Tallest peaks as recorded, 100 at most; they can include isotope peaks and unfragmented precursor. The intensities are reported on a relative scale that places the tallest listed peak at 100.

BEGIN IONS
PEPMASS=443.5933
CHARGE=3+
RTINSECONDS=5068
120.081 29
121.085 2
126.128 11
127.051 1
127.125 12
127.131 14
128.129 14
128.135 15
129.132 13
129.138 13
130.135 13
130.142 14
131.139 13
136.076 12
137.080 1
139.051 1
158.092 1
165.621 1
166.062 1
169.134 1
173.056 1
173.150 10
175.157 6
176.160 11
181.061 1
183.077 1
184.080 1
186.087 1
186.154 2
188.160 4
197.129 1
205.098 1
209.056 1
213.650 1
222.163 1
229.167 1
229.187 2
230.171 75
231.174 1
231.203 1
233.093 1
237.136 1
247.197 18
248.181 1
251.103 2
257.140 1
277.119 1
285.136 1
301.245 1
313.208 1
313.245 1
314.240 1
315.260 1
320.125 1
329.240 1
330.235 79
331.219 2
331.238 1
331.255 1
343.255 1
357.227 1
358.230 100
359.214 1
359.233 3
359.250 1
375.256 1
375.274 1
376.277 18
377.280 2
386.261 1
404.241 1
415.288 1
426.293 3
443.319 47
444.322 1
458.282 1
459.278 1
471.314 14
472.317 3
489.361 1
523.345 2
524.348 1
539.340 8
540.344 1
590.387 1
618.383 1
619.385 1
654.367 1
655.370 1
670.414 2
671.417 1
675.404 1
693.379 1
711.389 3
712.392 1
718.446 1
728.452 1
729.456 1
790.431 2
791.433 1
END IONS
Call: [TMT6plex]-QIFGDYK[TMT6plex] (very high, 99%)
Mass error: +2.9 ppm
Explained peaks: {"358.230": "b(1)", "330.235": "a(1)", "230.171": "intact tag", "120.081": "imm. F", "376.277": "y(1)", "128.135": "reporter", "127.131": "reporter", "130.142": "reporter", "471.314": "b(2)", "128.129": "reporter", "130.135": "reporter", "131.139": "reporter", "129.132": "reporter", "129.138": "reporter", "127.125": "reporter", "136.076": "imm. Y", "126.128": "reporter", "539.340": "y(2)", "359.233": "b(1) iso1", "711.389": "y(4)", "472.317": "b(2) iso1", "377.280": "y(1) iso1", "121.085": "imm. F iso1", "790.431": "b(5)", "540.344": "y(2) iso1", "618.383": "b(3)", "654.367": "y(3)", "137.080": "imm. Y iso1", "231.174": "intact tag iso1", "712.392": "y(4) iso1", "205.098": "int(FG)", "675.404": "b(4)", "590.387": "a(3)", "331.238": "a(1) iso1", "173.056": "int(GD)", "693.379": "y(4)-H2O", "359.250": "y(1)-NH3", "791.433": "b(5) iso1", "320.125": "int(FGD)", "619.385": "b(3) iso1", "655.370": "y(3) iso1"}

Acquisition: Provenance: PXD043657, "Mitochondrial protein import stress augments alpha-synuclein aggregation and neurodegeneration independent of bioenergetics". The sample was obtained from Mus musculus. Recorded for this sample: material: spinal cord, Triton X-100 insoluble fraction; extract: 0.5% Triton X-100 insoluble fraction. Digestion protease: trypsin. The spectra were recorded on Orbitrap Fusion Lumos.